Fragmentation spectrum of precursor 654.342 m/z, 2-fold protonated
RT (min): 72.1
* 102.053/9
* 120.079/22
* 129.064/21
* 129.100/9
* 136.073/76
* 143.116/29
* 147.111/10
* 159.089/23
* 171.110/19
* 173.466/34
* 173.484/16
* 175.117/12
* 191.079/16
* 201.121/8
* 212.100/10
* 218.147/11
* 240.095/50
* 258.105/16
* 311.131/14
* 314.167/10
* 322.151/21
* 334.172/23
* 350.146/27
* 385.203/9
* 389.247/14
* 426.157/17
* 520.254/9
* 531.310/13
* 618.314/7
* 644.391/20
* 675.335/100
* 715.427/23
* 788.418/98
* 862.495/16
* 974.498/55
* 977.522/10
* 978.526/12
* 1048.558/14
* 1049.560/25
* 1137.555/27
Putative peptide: AVYWLGNDTLR
P(correct): 0.99
Mods: none; Formula: C60H90N16O17; Intensity explained: 57%; Bond coverage: 7 of 10; Neutral mass: 1306.669 Da; Residues whose order the peaks leave open: A1-V2, N7-D8, T9-L10
Assignments:
y(1): 175.117
y(3): 389.247
y(5): 618.314
y(6): 675.335
y(7): 788.418
y(8): 974.498
y(9): 1137.555
b(2): 171.110
b(3): 334.172
b(4): 520.254
a(2): 143.116
internal-YW-CO: 322.151
internal-YW: 350.146
imm. Y: 136.073
imm. W: 159.089
Likely interfering peptide: EQADFAIEALAK (2+), giving y(1) 147.111, y(2) 218.147, b(2) 258.105, y(5) 531.310, y(6) 644.391, y(7) 715.427, y(8) 862.495, y(9) 977.522, y(10) 1048.558

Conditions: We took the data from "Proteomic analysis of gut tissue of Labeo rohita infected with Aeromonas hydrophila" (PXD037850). Material from Labeo rohita was analysed. Conditions of this sample: material: intestine tissue; treatment: vehicle (PBS injection); time: 48 hours post infection. Proteolysis was carried out with trypsin. Fragment spectra were generated by HCD and measured on Orbitrap Fusion.